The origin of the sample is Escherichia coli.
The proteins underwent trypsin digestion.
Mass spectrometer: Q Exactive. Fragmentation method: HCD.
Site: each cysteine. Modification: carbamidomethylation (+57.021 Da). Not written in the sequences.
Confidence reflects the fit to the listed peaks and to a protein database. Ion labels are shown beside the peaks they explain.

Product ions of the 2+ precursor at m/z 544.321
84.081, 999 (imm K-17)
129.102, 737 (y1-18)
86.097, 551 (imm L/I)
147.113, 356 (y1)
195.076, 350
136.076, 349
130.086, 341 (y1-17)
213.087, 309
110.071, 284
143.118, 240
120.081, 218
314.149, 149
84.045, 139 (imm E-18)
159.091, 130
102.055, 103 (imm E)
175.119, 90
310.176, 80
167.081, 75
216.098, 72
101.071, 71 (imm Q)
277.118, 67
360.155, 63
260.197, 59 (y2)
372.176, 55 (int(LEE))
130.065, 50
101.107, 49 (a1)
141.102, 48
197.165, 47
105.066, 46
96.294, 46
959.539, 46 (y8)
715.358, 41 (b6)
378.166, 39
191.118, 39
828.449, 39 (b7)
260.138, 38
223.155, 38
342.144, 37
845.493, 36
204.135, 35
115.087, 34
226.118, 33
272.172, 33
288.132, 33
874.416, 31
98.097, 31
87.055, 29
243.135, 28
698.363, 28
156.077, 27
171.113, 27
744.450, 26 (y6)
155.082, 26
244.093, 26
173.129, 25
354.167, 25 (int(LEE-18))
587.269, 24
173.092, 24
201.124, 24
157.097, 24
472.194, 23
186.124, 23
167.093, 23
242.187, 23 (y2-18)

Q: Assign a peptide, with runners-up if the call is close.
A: KSQLEEIIK (99%)

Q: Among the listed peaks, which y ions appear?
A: y1, y2, y6 and y8.

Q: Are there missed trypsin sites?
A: The chain stayed uncut after K1, which makes 1.